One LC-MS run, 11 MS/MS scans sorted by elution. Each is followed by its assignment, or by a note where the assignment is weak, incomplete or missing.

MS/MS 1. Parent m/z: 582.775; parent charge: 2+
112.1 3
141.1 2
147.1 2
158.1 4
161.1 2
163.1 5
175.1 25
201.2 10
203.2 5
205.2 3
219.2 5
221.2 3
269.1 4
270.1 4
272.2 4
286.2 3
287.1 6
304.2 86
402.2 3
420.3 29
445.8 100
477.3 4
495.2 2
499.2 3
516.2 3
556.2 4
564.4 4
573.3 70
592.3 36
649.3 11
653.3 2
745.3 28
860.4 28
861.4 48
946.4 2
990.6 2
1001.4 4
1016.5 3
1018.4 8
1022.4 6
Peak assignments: 175.1 (y1); 304.2 (y2); 516.2 (y4); 573.3 (y5); 745.3 (y7); 420.3 (b1); 477.3 (b2); 592.3 (b3); 649.3 (b4); 861.4 (b6); 990.6 (b7); 158.1 (y1-17); 286.2 (y2-18); 402.2 (y3-17); 499.2 (y4-17); 556.2 (y5-17); 564.4 (a3)
Rank 1: [+304.2054]-DGDGPDER [0.90]
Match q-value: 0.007; Observed mass: 1163.535 Da

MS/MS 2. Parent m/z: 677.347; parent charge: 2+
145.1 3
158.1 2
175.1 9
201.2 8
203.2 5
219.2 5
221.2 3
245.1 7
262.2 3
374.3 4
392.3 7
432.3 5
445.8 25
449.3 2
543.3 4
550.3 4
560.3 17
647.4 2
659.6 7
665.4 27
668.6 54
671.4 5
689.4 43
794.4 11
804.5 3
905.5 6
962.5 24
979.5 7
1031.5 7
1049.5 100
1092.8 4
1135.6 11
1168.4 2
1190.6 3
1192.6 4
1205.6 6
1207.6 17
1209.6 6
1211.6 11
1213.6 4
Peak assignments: 175.1 (y1); 262.2 (y2); 432.3 (y4); 560.3 (y5); 689.4 (y6); 804.5 (y7); 962.5 (y9); 392.3 (b1); 449.3 (b2); 550.3 (b3); 665.4 (b4); 794.4 (b5); 979.5 (b7); 1092.8 (b8); 158.1 (y1-17); 245.1 (y2-17); 543.3 (y5-17); 671.4 (y6-18); 647.4 (b4-18); 668.6 (p-18^2)
Rank 1: [+304.2054]-SGTDEQGISR [0.99]
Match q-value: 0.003; Observed mass: 1352.679 Da

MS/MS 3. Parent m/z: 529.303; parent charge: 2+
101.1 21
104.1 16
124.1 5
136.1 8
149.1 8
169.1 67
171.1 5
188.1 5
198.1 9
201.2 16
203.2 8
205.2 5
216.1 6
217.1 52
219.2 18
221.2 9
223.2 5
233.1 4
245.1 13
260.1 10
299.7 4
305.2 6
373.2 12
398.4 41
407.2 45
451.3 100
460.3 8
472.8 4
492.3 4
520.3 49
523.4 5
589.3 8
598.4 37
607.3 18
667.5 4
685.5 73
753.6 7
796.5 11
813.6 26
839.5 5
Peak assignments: no assignments
Rank 1: no confident match
Observed mass: 1056.591 Da

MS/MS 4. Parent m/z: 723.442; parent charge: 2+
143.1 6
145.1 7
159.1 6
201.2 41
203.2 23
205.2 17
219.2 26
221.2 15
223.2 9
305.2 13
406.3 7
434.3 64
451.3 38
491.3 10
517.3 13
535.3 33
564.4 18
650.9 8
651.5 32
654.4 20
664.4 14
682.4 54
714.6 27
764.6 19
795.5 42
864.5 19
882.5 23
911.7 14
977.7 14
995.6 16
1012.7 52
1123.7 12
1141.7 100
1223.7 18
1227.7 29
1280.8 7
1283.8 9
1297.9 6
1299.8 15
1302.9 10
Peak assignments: 451.3 (y1); 564.4 (y2); 651.5 (y3); 764.6 (y4); 911.7 (y5); 1012.7 (y6); 434.3 (b1); 535.3 (b2); 682.4 (b3); 795.5 (b4); 882.5 (b5); 995.6 (b6); 517.3 (b2-18); 664.4 (b3-18); 864.5 (b5-18); 977.7 (b6-18); 406.3 (a1); 654.4 (a3); 714.6 (p-18^2)
Rank 1: [+304.2054]-ETFISLK[+304.2054] [0.95]
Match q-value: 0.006; Observed mass: 1444.869 Da

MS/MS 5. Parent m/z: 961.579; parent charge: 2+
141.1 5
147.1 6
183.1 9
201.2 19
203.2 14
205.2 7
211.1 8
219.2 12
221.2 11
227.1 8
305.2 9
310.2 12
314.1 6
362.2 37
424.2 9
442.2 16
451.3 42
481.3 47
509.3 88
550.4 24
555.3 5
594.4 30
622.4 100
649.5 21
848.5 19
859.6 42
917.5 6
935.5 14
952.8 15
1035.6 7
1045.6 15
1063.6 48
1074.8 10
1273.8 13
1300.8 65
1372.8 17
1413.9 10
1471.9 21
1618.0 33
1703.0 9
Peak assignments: 451.3 (y1); 550.4 (y2); 649.5 (y3); 859.6 (y5); 1074.8 (y7); 1300.8 (y9); 1413.9 (y10); 362.2 (b1); 509.3 (b2); 622.4 (b3); 848.5 (b5); 935.5 (b6); 1063.6 (b7); 1273.8 (b9); 1372.8 (b10); 1471.9 (b11); 917.5 (b6-18); 1045.6 (b7-18); 481.3 (a2); 594.4 (a3); 1035.6 (a7); 952.8 (p-18^2)
Rank 1: [+304.2054]-GFLPESQPIVVK[+304.2054] [0.99]
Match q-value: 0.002; Observed mass: 1921.143 Da

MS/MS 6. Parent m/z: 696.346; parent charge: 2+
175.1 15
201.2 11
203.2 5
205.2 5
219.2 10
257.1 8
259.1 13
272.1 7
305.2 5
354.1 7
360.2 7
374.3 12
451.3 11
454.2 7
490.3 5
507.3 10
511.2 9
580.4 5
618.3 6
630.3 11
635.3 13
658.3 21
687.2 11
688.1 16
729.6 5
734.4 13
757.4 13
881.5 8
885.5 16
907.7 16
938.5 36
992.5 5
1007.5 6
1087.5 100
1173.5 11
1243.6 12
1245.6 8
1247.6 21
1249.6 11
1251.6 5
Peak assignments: 175.1 (y1); 360.2 (y3); 507.3 (y4); 635.3 (y5); 734.4 (y6); 881.5 (y7); 938.5 (y8); 454.2 (b1); 511.2 (b2); 658.3 (b3); 757.4 (b4); 885.5 (b5); 272.1 (y2-17); 490.3 (y4-17); 618.3 (y5-17); 630.3 (a3); 687.2 (p-18^2)
Rank 1: [+304.2054]-C[+45.9877]GFVQFANR [0.99]
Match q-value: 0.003; Observed mass: 1390.677 Da

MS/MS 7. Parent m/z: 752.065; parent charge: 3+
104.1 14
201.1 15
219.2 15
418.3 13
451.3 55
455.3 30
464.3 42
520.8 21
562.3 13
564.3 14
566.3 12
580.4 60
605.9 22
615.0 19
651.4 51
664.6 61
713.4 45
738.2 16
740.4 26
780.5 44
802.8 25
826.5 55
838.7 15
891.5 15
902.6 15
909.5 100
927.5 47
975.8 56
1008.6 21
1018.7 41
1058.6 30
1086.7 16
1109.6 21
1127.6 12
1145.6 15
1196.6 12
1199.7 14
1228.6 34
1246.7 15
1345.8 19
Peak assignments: 451.3 (y1); 580.4 (y2); 651.4 (y3); 780.5 (y4); 909.5 (y5); 455.3 (y5^2); 1008.6 (y6); 1109.6 (y7); 1196.6 (y8); 664.6 (y9^2); 566.3 (b3); 713.4 (b4); 826.5 (b5); 927.5 (b6); 464.3 (b6^2); 1058.6 (b7); 1145.6 (b8); 1246.7 (b9); 1345.8 (b10); 738.2 (b11^2); 802.8 (b12^2); 902.6 (b14^2); 562.3 (y2-18); 891.5 (y5-18); 520.8 (b7-18^2); 1127.6 (b8-18); 564.3 (b8-18^2); 1228.6 (b9-18); 615.0 (b9-18^2); 104.1 (imm M)
Rank 1: [+304.2054]-GFGFITMSTVEEAEK[+304.2054] [0.99]
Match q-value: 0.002; Observed mass: 2253.173 Da

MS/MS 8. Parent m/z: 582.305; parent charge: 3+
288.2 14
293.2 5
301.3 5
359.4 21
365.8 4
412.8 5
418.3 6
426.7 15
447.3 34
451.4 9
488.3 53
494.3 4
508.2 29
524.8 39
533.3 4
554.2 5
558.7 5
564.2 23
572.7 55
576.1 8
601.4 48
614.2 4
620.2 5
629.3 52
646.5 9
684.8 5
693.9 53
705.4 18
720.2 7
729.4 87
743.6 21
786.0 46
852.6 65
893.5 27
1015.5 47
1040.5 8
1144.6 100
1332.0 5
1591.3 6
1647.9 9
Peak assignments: 288.2 (y2); 359.4 (y3); 488.3 (y4); 601.4 (y5); 301.3 (y5^2); 365.8 (y6^2); 893.5 (y7); 447.3 (y7^2); 1040.5 (y8); 418.3 (b1); 533.3 (b2); 705.4 (b4); 852.6 (b5); 426.7 (b5^2); 1015.5 (b6); 508.2 (b6^2); 1144.6 (b7); 572.7 (b7^2); 629.3 (b8^2); 693.9 (b9^2); 729.4 (b10^2); 786.0 (b11^2); 684.8 (b9-18^2); 564.2 (b7-18^2 or b7-17^2)
Rank 1: [+304.2054]-LDDGFYEIEAIR [0.99]
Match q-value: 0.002; Observed mass: 1743.893 Da

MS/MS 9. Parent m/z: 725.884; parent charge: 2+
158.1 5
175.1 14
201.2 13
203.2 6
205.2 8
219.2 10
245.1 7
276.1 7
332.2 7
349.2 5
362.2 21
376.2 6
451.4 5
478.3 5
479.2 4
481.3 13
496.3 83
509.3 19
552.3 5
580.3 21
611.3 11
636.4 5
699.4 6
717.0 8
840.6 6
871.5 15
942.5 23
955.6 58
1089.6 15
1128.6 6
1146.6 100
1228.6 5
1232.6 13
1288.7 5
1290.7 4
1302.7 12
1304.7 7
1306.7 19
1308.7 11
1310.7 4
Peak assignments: 175.1 (y1); 349.2 (y3); 496.3 (y4); 611.3 (y5); 871.5 (y7); 942.5 (y8); 1089.6 (y9); 362.2 (b1); 509.3 (b2); 580.3 (b3); 840.6 (b5); 955.6 (b6); 158.1 (y1-17); 245.1 (y2-17); 332.2 (y3-17); 478.3 (y4-18); 481.3 (a2); 552.3 (a3); 699.4 (a4); 717.0 (p-18^2)
Rank 1: [+304.2054]-GFAFLDFSSR [0.98]
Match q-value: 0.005; Observed mass: 1449.753 Da

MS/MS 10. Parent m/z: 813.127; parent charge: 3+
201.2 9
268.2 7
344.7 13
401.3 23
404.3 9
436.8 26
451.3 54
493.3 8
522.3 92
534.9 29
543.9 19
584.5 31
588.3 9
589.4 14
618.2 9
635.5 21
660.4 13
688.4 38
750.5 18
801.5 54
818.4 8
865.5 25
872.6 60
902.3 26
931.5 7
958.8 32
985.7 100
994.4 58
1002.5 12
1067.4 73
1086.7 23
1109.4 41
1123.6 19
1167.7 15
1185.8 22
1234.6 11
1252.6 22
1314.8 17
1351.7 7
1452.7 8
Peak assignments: 451.3 (y1); 522.3 (y2); 635.5 (y3); 750.5 (y4); 865.5 (y5); 1123.6 (y7); 1252.6 (y8); 1351.7 (y9); 1452.7 (y10); 404.3 (b1); 589.4 (b3); 688.4 (b4); 344.7 (b4^2); 801.5 (b5); 401.3 (b5^2); 872.6 (b6); 436.8 (b6^2); 985.7 (b7); 493.3 (b7^2); 1086.7 (b8); 543.9 (b8^2); 1185.8 (b9); 1314.8 (b10); 902.3 (b14^2); 958.8 (b15^2); 1234.6 (y8-18); 534.9 (b8-18^2); 1167.7 (b9-18); 584.5 (b9-18^2); 660.4 (a4); 994.4 (y6 or b16^2)
Rank 1: [+304.2054]-VGQVIAITVEEEDDIAK[+304.2054] [0.99]
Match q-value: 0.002; Observed mass: 2436.359 Da

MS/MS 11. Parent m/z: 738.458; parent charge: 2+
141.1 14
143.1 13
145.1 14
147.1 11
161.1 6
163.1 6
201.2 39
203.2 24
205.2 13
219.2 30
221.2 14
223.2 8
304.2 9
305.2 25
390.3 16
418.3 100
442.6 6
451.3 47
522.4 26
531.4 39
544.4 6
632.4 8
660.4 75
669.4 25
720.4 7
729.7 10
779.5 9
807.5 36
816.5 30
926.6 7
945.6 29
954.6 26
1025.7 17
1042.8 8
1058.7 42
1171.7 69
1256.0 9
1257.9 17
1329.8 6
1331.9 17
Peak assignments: 451.3 (y1); 522.4 (y2); 669.4 (y3); 816.5 (y4); 945.6 (y5); 1058.7 (y6); 418.3 (b1); 531.4 (b2); 660.4 (b3); 807.5 (b4); 954.6 (b5); 1025.7 (b6); 390.3 (a1); 632.4 (a3); 779.5 (a4); 926.6 (a5); 729.7 (p-18^2)
Rank 1: [+304.2054]-LLEFFAK[+304.2054] [0.95]
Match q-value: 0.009; Observed mass: 1474.901 Da

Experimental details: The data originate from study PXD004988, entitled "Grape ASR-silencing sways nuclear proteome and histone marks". The sample analysed here came from Vitis vinifera. The study examines how RNAi knockdown of the grape ASR gene VvMSA affects the nuclear proteome of embryogenic cells. Nuclear proteins from wild-type and VvMSA-RNAi cells, four biological replicates each, were split into three sequential extraction fractions. Each fraction set was compared by iTRAQ 8-plex after SCX peptide fractionation. The digesting enzyme was trypsin. Instrument for these spectra: LTQ Orbitrap Velos. Fragments were measured at unit resolution, so match them within 0.5 m/z.